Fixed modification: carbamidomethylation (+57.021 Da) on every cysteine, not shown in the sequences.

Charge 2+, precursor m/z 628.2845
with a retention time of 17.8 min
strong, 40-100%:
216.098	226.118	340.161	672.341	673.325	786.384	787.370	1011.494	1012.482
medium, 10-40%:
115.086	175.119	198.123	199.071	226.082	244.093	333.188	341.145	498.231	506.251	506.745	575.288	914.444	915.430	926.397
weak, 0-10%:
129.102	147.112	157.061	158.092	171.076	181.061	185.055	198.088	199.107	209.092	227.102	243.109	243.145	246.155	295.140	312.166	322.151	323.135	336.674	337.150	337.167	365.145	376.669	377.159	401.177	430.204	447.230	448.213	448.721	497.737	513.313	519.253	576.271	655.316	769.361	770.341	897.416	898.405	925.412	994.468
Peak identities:
ion	m/z
y1	175.119
y2	246.155
y3	333.188
y4	448.213
y5	519.253
y6	576.271
y7	673.325
y7++	337.167
y8	787.370
y9	915.430
y10	1012.482
y10++	506.745
b2	244.093
b3	341.145
y1-NH3	158.092
y4-H2O	430.204
y7-H2O	655.316
y8-H2O	769.361
y8-NH3	770.341
y9-H2O	897.416
y9-NH3	898.405
y10-H2O	994.468
y10-H2O++	497.737
y10-NH3++	498.231
b2-H2O	226.082
b3-H2O	323.135
a2	216.098
int. PQ-CO	198.123
int. EP-CO	199.107
int. EP-H2O	209.092
int. PQ	226.118
int. EP	227.102
int. QN	243.109
int. PQN	340.161
Best candidate: NEPQNPGAN[Deamidated]SAR
Confidence: 85%
Alternative assignments: NEPQN[Deamidated]PGANSAR 10%
The fragments leave the site open.
Mods: deamidation on N9
Elemental formula: C49H78N18O21
Theoretical neutral mass: 1254.5589 Da
Precursor mass error: -3.5 ppm
Organism: Homo sapiens
Neutral mass: 1254.554 Da

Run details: The biological material was derived from Homo sapiens. Recorded for this sample: clinical group: histologically normal; time: adult; material: platelets; extract: SDS-PAGE gel protein fractionation; method: gel fractionation, LTQ Orbitrap Elite; fraction: 18. Proteolysis: trypsin. Frag. method: HCD.